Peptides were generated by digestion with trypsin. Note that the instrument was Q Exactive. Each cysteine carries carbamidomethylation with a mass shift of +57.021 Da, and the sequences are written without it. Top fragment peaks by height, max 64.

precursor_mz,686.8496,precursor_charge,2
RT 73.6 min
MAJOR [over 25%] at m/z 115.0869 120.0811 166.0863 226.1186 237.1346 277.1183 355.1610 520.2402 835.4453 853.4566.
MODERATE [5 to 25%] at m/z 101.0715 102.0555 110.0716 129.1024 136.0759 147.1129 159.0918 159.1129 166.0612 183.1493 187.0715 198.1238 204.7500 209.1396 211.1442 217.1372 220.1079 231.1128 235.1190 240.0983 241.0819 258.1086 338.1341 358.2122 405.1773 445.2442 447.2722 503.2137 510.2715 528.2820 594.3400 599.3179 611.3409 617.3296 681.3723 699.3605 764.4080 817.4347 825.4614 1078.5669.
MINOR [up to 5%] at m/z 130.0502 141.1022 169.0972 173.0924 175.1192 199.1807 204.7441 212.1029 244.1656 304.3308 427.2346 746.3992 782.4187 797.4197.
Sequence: VHPLFSTAPQEF - 0.99
Modified residues: none; Molecular formula: C65H93N15O18; Calculated mass: 1371.6823 Da; Precursor error: +1.7 ppm; Bond coverage: 8 of 11; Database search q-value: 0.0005; Neutral mass: 1371.685 Da; Order taken from the database: V1-H2, P3-L4, P9-Q10
Fragment assignments:
| m/z | ion |
|---|---|
| 226.1186 | PQ internal |
| 120.0811 | F immonium |
| 166.0863 | y1 |
| 355.1610 | PQE internal |
| 277.1183 | y2-H2O |
| 237.1346 | b2 |
| 853.4566 | b8 |
| 520.2402 | y4 |
| 835.4453 | b8-H2O |
| 102.0555 | E immonium |
| 110.0716 | H immonium |
| 503.2137 | y4-NH3 |
| 198.1238 | PQ-CO internal |
| 211.1442 | PL internal |
| 183.1493 | PL-CO internal |
| 358.2122 | PLF internal |
| 258.1086 | QE internal |
| 594.3400 | b5 |
| 617.3296 | PLFSTA internal |
| 101.0715 | Q immonium |
| 1078.5669 | b10 |
| 235.1190 | HP internal |
| 209.1396 | a2 |
| 405.1773 | y3-H2O |
| 764.4080 | b7-H2O |
| 825.4614 | a8 |
| 447.2722 | b4 |
| 681.3723 | b6 |
| 240.0983 | QE-H2O internal |
| 445.2442 | PLFS internal |
| 782.4187 | b7 |
| 173.0924 | TA internal |
| 427.2346 | b8 2+ |
| 169.0972 | AP internal |
| 141.1022 | AP-CO internal |